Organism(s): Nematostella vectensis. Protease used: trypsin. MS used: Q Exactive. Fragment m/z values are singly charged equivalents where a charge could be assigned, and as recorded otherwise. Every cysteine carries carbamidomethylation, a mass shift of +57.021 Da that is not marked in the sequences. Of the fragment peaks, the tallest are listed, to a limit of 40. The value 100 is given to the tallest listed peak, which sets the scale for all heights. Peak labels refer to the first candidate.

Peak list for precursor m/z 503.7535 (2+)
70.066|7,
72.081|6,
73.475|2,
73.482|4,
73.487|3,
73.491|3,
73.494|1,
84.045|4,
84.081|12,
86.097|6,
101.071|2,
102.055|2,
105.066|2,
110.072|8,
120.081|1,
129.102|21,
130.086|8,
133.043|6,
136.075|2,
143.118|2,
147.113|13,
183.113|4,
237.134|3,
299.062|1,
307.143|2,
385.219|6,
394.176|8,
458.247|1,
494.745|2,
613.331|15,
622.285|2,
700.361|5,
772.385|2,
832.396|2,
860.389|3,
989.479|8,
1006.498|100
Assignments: y1 +K at 147.113 | y2 +C at 307.143 | y3 +S at 394.176 | y5 +LD at 622.285 | b3 +RLD at 385.219 | b5 +LD at 613.331 | b6 +S at 700.361 | b7 +C at 860.389 | y1-H2O at 129.102 | y1-NH3 at 130.086 | a7 at 832.396 | parent-H2O++ at 494.745 | parent at 1006.498 | imm. K-NH3 at 84.081 | imm. L/I at 86.097 | imm. C(cam) at 133.043
Candidate sequences:
- RLDLDSCK [confident, 98%]
Modifications: only the fixed ones
Precursor error: +1.1 ppm
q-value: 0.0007
Measured neutral mass: 1005.492 Da
Order not fixed by the main ion series: R1-D3, L4-D5